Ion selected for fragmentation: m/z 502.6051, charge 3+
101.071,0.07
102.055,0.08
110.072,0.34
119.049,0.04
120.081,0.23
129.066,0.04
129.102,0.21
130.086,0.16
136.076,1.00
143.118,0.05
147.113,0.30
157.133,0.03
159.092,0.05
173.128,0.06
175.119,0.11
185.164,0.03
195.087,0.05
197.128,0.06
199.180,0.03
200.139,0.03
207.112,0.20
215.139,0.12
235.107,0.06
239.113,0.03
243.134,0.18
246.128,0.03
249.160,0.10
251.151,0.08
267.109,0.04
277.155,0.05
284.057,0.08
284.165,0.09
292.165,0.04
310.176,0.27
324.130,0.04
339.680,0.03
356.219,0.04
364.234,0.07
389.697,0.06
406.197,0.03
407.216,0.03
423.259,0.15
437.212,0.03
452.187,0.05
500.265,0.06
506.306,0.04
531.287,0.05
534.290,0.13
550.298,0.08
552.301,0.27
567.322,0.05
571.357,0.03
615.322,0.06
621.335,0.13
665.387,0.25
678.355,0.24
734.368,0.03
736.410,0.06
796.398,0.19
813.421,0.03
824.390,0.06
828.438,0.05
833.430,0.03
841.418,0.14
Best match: LLHGEQYLELYK
P(correct): 0.99
Modifications: none; Molecular formula: C71H108N16O20; Calculated mass: 1504.7926 Da; Mass error: +0.6 ppm; Intensity explained: 69%; Observed mass: 1504.793 Da; Order taken from the database: L1-H3, G4-E5
Labelled peaks: 101.071 (imm. Q) | 102.055 (imm. E) | 110.072 (imm. H) | 129.102 (y1-18) | 130.086 (y1-17) | 136.076 (imm. Y) | 147.113 (y1) | 195.087 (int HG) | 199.180 (a2) | 215.139 (int LE-28) | 243.134 (int LE) | 249.160 (int YL-28) | 251.151 (int LH) | 277.155 (int YL) | 292.165 (y2-18) | 310.176 (y2) | 324.130 (int HGE) | 339.680 (b6(2+)) | 356.219 (int LEL) | 364.234 (b3) | 406.197 (int YLE) | 423.259 (y3) | 437.212 (int LHGE) | 452.187 (int HGEQ) | 534.290 (y4-18) | 550.298 (b5) | 552.301 (y4) | 665.387 (y5) | 678.355 (b6) | 813.421 (a7) | 824.390 (b7-17) | 841.418 (b7)

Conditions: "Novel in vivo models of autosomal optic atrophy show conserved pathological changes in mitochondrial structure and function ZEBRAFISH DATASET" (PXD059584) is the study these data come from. Organism of origin: Danio rerio. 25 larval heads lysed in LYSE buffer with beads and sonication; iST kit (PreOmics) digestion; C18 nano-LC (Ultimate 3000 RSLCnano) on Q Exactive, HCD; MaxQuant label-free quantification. The sample: material: larval heads. Protein cleavage by trypsin. Note that the instrument was Q Exactive. Multiply charged fragments may be listed at their singly charged m/z, since the data were charge-deconvoluted.